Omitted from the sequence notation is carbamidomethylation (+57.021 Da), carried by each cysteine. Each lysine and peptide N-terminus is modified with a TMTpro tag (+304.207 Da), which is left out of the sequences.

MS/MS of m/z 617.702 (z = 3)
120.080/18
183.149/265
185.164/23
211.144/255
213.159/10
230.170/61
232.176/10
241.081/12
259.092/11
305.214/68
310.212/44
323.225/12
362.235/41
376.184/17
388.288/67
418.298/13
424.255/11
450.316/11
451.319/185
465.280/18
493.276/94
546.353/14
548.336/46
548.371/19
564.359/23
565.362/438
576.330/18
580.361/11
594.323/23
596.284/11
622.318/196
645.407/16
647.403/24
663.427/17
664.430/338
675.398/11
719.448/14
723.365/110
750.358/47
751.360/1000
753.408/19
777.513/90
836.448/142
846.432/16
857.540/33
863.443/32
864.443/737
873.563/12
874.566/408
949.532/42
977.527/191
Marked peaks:
| m/z | ion |
|---|---|
| 451.319 | y1 +K |
| 565.362 | y2 +N |
| 664.430 | y3 +V |
| 777.513 | y4 +L |
| 874.566 | y5 +P |
| 362.235 | b1 +G |
| 493.276 | b2 +M |
| 622.318 | b3 +E |
| 751.360 | b4 +E |
| 864.443 | b5 +L |
| 977.527 | b6 +I |
| 548.336 | y2-NH3 |
| 647.403 | y3-NH3 |
| 857.540 | y5-NH3 |
| 846.432 | b5-H2O |
| 465.280 | a2 |
| 594.323 | a3 |
| 723.365 | a4 |
| 836.448 | a5 |
| 949.532 | a6 |
| 183.149 | int(IP-CO) |
| 185.164 | int(LV-CO) |
| 211.144 | int(IP) |
| 213.159 | int(LV) |
| 241.081 | int(EE-H2O) |
| 259.092 | int(EE) |
| 310.212 | int(PLV) |
| 424.255 | int(PLVN) |
| 305.214 | tag ion |
Sequence: GMEELIPLVNK 99%
Formula: C71[13C]14H145N15[15N]4O23S
Calculated mass: 1850.0833 Da
Share of listed intensity explained: 91%
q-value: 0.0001
Protein: Dynamin-2 (Dnm2, P39054)
Species: Mus musculus
Precursor neutral mass: 1850.084 Da
Order taken from the database: none

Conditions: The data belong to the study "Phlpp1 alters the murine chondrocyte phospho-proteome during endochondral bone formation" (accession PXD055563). Organism(s): Mus musculus. For digestion, trypsin was used. Acquisition instrument: Orbitrap Fusion Lumos.